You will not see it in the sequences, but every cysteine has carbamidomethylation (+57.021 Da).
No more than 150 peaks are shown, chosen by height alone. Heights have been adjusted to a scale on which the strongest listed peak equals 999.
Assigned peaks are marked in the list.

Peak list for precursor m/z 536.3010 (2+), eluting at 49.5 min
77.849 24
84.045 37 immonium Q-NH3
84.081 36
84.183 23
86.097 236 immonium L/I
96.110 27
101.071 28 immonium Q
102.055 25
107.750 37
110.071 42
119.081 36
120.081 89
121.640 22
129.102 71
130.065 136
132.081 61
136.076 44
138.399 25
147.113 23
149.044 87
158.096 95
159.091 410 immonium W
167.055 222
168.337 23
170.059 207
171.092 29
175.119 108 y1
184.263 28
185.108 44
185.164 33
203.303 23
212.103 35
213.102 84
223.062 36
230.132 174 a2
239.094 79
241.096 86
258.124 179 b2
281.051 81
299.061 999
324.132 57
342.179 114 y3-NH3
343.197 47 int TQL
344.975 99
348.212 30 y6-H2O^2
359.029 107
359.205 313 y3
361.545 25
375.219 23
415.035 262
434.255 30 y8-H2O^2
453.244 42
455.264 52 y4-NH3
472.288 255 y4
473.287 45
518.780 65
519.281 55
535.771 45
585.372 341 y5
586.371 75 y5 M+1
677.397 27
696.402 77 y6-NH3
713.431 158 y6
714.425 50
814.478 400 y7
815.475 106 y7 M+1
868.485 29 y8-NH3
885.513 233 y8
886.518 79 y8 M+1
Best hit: WATQLLPSR
Probability: 99%
Precursor error: +0.2 ppm
Bonds covered: 7 of 8
Protein's organism: Aspergillus brasiliensis
Residues the ladder does not order: P7-S8

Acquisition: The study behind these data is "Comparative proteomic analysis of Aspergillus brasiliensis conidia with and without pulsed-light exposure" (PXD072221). The sample was sourced from Aspergillus brasiliensis CBS 101740. Experimental condition: strain: CBS 101740; material: conidia; treatment: pulsed light; dose: 1.24 J/cm2. Enzyme used for proteolysis: trypsin. Instrument = Q Exactive HF.